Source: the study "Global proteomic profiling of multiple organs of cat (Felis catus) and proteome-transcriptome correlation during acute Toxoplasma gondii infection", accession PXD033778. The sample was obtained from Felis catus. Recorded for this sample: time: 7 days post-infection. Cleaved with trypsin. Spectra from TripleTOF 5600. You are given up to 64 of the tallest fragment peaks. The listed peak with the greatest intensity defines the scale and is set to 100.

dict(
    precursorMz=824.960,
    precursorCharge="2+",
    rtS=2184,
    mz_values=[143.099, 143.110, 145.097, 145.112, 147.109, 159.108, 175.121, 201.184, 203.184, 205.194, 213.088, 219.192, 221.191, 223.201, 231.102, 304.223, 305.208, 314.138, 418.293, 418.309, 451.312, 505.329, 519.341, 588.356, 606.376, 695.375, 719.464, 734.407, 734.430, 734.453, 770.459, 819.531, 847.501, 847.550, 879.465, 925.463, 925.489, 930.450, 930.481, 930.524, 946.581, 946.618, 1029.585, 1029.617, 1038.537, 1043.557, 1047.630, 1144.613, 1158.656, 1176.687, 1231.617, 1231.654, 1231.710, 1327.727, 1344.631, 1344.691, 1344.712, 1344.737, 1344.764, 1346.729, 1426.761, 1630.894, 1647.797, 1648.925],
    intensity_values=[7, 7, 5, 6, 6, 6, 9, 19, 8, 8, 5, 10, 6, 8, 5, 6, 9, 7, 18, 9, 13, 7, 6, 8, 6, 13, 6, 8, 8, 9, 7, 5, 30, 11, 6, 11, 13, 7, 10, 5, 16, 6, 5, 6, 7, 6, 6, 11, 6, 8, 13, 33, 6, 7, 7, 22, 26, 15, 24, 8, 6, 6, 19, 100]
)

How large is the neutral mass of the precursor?
In daltons, 1647.905, from (m/z − 1.00728) × 2.

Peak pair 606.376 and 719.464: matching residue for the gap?
The gap amounts to 113.088; the matching residue is leucine or isoleucine (L/I) at residue mass 113.084.

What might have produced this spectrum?
[iTRAQ8plex]-LSTLC[Carbamidomethyl]PSAVLQR
Estimated confidence: very high

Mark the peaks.
y(1) +R 175.121, y(7) 770.459, y(8) +C[Carbamidomethyl] 930.481, y(9) +L 1043.557, y(10) +T 1144.613, y(11) +S 1231.654, b(1) +[iTRAQ8plex]-L 418.293, b(2) +S 505.329, b(3) +T 606.376, b(4) +L 719.464, b(3)-H2O 588.356, prec 1648.925